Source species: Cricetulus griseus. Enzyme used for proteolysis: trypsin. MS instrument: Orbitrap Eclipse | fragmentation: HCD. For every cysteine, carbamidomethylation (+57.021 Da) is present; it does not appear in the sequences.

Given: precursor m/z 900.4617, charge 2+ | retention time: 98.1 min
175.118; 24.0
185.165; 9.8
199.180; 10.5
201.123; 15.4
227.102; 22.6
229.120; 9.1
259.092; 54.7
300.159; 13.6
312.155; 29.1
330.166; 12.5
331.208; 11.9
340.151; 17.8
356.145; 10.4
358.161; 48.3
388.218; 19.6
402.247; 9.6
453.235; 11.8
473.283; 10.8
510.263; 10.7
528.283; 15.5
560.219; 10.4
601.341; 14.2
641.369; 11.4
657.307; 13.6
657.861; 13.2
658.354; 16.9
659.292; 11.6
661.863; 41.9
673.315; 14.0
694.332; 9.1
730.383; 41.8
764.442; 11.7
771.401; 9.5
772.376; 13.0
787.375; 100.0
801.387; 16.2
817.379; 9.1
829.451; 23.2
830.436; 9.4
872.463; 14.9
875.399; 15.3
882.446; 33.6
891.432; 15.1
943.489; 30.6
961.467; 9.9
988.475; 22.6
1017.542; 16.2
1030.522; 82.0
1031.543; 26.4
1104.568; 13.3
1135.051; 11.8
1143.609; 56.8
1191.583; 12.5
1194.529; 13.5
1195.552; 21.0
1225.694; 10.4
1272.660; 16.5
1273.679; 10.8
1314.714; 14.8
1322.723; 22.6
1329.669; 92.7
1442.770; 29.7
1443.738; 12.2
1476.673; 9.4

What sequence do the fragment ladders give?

Precursor m/z 900.4617 at 2+ works out to 1798.909 Da neutral mass.

y-ion series, C-terminus onward, starting at 19.018 (water plus a proton):
y1 175.118: +156.100 = R
y(n) 331.208: +156.090 = maybe R, or G + V; order not shown
y(n) 402.247: +71.039 = A
y(n) 473.283: +71.036 = A
y(n) 601.341: +128.058 = Q
y(n) 730.383: +129.042 = E
y(n) 829.451: +99.068 = V
y(n) 943.489: +114.038 = N
y(n) 1030.522: +87.033 = S
y(n) 1143.609: +113.087 = L/I
y(n) 1272.660: +129.051 = E
y(n) 1329.669: +57.009 = G
y(n) 1442.770: +113.101 = L/I
Whole peptide (MH+) minus the last y ion: 357.15 = a gap, left open

b series, read from the N-terminus, starting from a proton (1.007):
b2 259.092: +258.085 = perhaps E + E
b3 358.161: +99.069 = V
b(n) 657.307: +299.146 = maybe L/I + W; order not shown

Sequence with mass gaps: <gap 258.085>VLGELSNVEQAA<gap 156.090>R. L stands for leucine or isoleucine, which have the same mass.

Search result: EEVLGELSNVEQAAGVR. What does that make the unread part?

Gap 258.085 -> EE (258.085)
Gap 156.090 -> GV (156.090)
The peptide's calculated mass is 1798.906 Da.

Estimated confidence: 99%
Peak annotations: y1+ at 175.118; y3+ at 331.208; y4+ at 402.247; y5+ at 473.283; y6+ at 601.341; y7+ at 730.383; y8+ at 829.451; y9+ at 943.489; y10+ at 1030.522; y11+ at 1143.609; y12+ at 1272.660; y13+ at 1329.669; y14+ at 1442.770; b2+ at 259.092; b3+ at 358.161; b6+ at 657.307; b3-H2O+ at 340.151; b4-H2O+ at 453.235; b5-H2O+ at 510.263; a3+ at 330.166; int LS at 201.123; int EV at 229.120